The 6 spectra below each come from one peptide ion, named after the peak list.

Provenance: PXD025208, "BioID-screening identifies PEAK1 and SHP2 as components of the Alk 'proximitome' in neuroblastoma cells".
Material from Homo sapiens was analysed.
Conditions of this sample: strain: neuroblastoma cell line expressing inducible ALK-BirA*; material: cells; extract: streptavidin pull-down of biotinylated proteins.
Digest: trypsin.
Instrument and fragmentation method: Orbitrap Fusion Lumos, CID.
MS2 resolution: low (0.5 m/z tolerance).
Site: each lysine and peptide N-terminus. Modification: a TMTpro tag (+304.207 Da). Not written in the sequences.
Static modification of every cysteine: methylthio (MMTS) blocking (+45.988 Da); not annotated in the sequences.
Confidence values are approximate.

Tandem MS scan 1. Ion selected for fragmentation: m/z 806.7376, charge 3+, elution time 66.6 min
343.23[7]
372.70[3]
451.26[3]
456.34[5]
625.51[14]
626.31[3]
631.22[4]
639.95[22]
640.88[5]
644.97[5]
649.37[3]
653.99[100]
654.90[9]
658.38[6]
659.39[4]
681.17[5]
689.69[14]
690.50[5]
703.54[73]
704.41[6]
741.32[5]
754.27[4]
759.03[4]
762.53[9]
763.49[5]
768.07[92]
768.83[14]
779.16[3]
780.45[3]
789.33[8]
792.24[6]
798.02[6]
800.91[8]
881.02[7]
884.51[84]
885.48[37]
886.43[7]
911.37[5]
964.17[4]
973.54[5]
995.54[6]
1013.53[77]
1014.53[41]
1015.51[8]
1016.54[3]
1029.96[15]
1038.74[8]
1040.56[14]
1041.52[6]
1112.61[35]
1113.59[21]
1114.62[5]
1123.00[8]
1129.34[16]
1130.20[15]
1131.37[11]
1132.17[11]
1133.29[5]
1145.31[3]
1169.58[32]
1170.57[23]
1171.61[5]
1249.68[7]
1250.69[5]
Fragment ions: y3 at 343.23 | y4 at 456.34 | y6 at 658.38 | y8 at 884.51 | y9 at 1013.53 | y10 at 1112.61 | y11 at 1249.68 | y11^2 at 625.51 | y12^2 at 689.69 | b4 at 649.37 | b5 at 762.53 | b6 at 911.37 | b7 at 1040.56 | b8 at 1169.58 | b9^2 at 653.99 | b10^2 at 703.54 | b11^2 at 768.07 | b13^2 at 881.02 | b16^2 at 1038.74 | y9-H2O at 995.54 | precursor-H2O^3 at 800.91 | b5 13C at 763.49 | y9 13C at 1014.53 | b7 13C at 1041.52 | y10 13C at 1113.59 | b8 13C at 1170.57 | y11 13C at 1250.69
Proposed peptide: GVSTLCEEHVEPETTLPAR, confident
Formula: C96[13C]7H169N25[15N]2O35S2
Precursor error: +0.8 ppm
Bond coverage: 11 of 18
Neutral mass: 2417.191 Da

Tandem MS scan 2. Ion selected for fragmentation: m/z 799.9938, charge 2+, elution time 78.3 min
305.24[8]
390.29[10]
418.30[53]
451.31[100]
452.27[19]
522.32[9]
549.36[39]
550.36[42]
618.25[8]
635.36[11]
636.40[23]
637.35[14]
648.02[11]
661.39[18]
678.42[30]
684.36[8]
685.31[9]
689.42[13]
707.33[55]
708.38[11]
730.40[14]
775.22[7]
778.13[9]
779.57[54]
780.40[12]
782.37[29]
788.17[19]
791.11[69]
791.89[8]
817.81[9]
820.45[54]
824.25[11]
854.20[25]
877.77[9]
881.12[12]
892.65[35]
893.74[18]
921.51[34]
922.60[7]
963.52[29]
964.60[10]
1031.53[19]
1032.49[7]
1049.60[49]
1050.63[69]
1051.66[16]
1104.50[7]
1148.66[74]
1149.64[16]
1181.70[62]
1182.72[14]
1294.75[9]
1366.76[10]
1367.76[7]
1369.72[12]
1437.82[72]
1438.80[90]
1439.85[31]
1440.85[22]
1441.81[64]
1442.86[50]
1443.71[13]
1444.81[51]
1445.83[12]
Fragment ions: y1 at 451.31 | y2 at 550.36 | y3 at 678.42 | y4 at 779.57 | y5 at 892.65 | y6 at 963.52 | y7 at 1050.63 | y8 at 1181.70 | b1 at 418.30 | b2 at 549.36 | b3 at 636.40 | b4 at 707.33 | b5 at 820.45 | b6 at 921.51 | b7 at 1049.60 | b8 at 1148.66 | y3-NH3 at 661.39 | b3-H2O at 618.25 | b4-H2O at 689.42 | b7-H2O at 1031.53 | a1 at 390.29 | precursor-H2O^2 at 791.11 | y1 13C at 452.27 | b4 13C at 708.38 | y4 13C at 780.40 | y5 13C at 893.74 | b6 13C at 922.60 | y6 13C at 964.60 | y7 13C at 1051.66 | b8 13C at 1149.64 | y8 13C at 1182.72
Proposed peptide: LMSALTQVK, confident
Formula: C59[13C]14H129N13[15N]4O19S
Precursor error: +0.5 ppm
Bond coverage: 8 of 8
Neutral mass: 1597.973 Da

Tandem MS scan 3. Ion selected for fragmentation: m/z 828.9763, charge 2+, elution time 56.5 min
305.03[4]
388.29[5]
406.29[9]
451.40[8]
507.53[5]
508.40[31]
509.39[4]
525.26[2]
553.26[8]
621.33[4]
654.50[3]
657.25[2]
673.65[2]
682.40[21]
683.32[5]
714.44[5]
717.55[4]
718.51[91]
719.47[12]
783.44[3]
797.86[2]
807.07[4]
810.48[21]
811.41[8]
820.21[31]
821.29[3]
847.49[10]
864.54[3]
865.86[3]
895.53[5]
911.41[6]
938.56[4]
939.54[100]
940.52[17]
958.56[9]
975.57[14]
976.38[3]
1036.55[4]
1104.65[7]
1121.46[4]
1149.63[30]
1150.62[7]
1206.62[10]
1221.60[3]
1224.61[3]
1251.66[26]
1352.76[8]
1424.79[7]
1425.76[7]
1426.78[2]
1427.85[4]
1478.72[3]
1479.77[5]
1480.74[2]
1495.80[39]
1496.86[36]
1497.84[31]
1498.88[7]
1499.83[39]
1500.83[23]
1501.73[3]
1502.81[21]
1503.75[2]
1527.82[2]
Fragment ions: y1 at 451.40 | y2 at 508.40 | y3 at 621.33 | y4 at 718.51 | y5 at 847.49 | y6 at 975.57 | y7 at 1104.65 | y8 at 1251.66 | b1 at 406.29 | b2 at 553.26 | b3 at 682.40 | b4 at 810.48 | b5 at 939.54 | b6 at 1036.55 | b7 at 1149.63 | b8 at 1206.62 | y6-NH3 at 958.56 | a3 at 654.50 | precursor-H2O^2 at 820.21 | y2 13C at 509.39 | b3 13C at 683.32 | y4 13C at 719.47 | b4 13C at 811.41 | b5 13C at 940.52 | y6 13C at 976.38 | b7 13C at 1150.62
Proposed peptide: TFEQEPLGK, confident
Formula: C63[13C]14H123N13[15N]4O22
Precursor error: +0.0 ppm
Bond coverage: 8 of 8
Neutral mass: 1655.938 Da

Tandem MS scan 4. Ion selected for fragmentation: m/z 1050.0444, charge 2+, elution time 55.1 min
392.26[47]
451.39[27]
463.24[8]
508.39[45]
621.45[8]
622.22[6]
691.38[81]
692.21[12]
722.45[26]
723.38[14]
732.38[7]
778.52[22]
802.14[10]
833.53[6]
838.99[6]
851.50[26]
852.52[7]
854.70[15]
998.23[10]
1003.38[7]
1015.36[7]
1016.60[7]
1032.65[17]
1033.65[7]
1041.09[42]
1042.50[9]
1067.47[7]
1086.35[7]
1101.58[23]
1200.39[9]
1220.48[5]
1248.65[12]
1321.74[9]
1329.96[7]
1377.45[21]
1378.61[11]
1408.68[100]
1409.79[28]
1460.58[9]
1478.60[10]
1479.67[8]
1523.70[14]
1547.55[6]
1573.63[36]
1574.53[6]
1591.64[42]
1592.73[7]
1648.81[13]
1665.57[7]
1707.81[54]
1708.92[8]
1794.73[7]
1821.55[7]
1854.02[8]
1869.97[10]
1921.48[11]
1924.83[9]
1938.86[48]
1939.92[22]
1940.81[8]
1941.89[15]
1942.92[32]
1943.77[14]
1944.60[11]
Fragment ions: y1 at 451.39 | y2 at 508.39 | y3 at 621.45 | y4 at 722.45 | y5 at 851.50 | y7 at 1101.58 | y9 at 1321.74 | y10 at 1408.68 | y11 at 1523.70 | y13 at 1707.81 | y13^2 at 854.70 | b1 at 392.26 | b4 at 691.38 | b5 at 778.52 | b9 at 1248.65 | b10 at 1377.45 | b11 at 1478.60 | b12 at 1591.64 | b13 at 1648.81 | y5-H2O at 833.53 | b8-H2O at 1067.47 | b11-H2O at 1460.58 | b12-H2O at 1573.63 | a9 at 1220.48 | precursor-H2O^2 at 1041.09 | b4 13C at 692.21 | y4 13C at 723.38 | y5 13C at 852.52 | b10 13C at 1378.61 | y10 13C at 1409.79 | b11 13C at 1479.67 | b12-H2O 13C at 1574.53 | y13 13C at 1708.92
Proposed peptide: SPSDSGYSYETIGK, confident
Formula: C80[13C]14H145N17[15N]4O32
Precursor error: +1.3 ppm
Bond coverage: 10 of 13
Neutral mass: 2098.074 Da

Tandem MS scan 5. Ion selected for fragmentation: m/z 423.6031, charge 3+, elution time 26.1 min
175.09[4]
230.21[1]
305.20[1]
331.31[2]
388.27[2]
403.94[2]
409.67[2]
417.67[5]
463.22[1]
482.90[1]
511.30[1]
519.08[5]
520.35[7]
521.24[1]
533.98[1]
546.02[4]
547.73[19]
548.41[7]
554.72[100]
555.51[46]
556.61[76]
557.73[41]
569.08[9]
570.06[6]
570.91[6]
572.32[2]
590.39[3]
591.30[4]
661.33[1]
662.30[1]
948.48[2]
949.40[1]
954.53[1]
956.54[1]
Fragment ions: y1 at 175.09 | b3 at 520.35 | b4 at 591.30 | b6^2 at 547.73 | y2-NH3 at 590.39 | precursor-H2O^3 at 417.67 | b3 13C at 521.24
Proposed peptide: SAGAAKR, fairly confident
Formula: C42[13C]14H99N13[15N]4O15
Precursor error: +1.3 ppm
Bond coverage: 3 of 6
Neutral mass: 1267.787 Da

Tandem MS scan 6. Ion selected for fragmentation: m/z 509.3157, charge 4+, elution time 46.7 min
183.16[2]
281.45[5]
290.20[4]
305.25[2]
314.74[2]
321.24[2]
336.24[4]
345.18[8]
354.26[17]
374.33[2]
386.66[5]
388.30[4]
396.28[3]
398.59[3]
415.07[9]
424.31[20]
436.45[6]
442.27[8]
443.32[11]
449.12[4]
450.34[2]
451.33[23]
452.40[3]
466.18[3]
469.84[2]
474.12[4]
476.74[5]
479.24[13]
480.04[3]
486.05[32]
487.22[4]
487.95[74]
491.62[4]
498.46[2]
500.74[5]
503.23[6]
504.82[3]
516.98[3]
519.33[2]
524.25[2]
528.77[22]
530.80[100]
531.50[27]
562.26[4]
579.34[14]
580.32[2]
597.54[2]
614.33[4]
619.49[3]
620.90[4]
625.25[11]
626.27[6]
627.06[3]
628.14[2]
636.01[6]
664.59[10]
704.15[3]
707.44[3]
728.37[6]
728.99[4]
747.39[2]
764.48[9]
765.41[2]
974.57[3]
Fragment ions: y1 at 451.33 | y2 at 579.34 | y3 at 707.44 | y3^2 at 354.26 | y4 at 764.48 | y6 at 974.57 | y6^2 at 487.95 | y7^2 at 704.15 | b1 at 442.27 | b3^2 at 530.80 | b5^2 at 636.01 | b5^3 at 424.31 | b6^2 at 664.59 | b6^3 at 443.32 | b7^3 at 486.05 | b8^3 at 528.77 | y1 13C at 452.40 | y2 13C at 580.32 | y4 13C at 765.41
Proposed peptide: HWKPLGQQK, confident
Formula: C76[13C]21H155N19[15N]6O21
Precursor error: -0.9 ppm
Bond coverage: 7 of 8
Neutral mass: 2033.234 Da